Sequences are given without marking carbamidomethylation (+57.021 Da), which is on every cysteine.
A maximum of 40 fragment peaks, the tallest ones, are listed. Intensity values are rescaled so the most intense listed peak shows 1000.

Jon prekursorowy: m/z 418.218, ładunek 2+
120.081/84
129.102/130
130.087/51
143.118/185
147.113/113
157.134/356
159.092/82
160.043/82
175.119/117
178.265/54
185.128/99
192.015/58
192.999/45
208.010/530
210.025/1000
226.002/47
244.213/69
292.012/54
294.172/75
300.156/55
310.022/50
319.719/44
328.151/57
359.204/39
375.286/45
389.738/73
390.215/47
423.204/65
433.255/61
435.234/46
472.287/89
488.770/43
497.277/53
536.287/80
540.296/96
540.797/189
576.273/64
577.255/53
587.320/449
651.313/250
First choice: ALDLTM(ox)R
Conf.: weak
Next best: nothing close
Measured neutral mass: 834.421 Da
What each peak is: y5-CH4SO = 587.320, a2 = 157.134, y5 = 651.313, y1 = 175.119, b2 = 185.128, y4-CH4SO = 472.287, y4 = 536.287, y3 = 423.204, b3 = 300.156, y3-CH4SO = 359.204

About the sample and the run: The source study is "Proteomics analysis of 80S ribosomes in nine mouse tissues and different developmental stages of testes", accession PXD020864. Source organism: Mus musculus. Experimental condition: material: kidney; time: adult; extract: 80S ribosome (monosome) proteins. The proteins were cleaved with trypsin. Spectra were acquired by HCD fragmentation; the instrument was Orbitrap Fusion Lumos.